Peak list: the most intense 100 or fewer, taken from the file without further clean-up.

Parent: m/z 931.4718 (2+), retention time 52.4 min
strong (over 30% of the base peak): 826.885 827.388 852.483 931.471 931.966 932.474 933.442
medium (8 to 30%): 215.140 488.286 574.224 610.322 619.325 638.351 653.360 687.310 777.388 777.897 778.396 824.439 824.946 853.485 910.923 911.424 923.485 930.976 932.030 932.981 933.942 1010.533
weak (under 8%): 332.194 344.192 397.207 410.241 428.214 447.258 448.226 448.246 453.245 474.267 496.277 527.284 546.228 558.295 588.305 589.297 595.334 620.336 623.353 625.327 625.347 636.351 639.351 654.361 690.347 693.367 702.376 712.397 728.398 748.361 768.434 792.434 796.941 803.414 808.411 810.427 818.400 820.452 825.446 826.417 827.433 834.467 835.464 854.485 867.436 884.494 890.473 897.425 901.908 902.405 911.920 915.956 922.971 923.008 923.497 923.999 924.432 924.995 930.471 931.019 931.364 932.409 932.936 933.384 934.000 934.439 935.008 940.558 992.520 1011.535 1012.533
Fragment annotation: 332.194: y3; 474.267: y5; 574.224: b6-18; 589.297: y6; 687.310: b7-18; 702.376: y7; 818.400: b8; 922.971: prec-17(2+); 931.471: prec(2+); 931.966: prec(2+)+i; 932.474: prec(2+)+2i; 932.981: prec(2+)+3i; 933.442: b9; 934.439: b9+i
Candidates, best first:
1. EQGGGYLLDNILDAAGQK [fairly high, 90%]
Mods: none
Molecular formula: C80H128N22O29
Error: +3.9 ppm
Share of listed intensity explained: 24%
Bonds covered: 6 of 17
Protein's organism: Phocaeicola dorei
Neutral mass: 1860.929 Da
Residues the ladder does not order: E1-L8, N10-I11, G16-K18

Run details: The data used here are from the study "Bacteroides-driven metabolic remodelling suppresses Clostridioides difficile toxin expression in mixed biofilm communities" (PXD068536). Taxonomy: Phocaeicola dorei CL02T00C15. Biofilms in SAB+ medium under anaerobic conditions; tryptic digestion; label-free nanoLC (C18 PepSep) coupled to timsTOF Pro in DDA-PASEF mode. Recorded for this sample: strain: CL02T00C15; medium: SAB+ broth. Proteolysis was carried out with trypsin. The mass spectrometer used for acquisition was timsTOF Pro.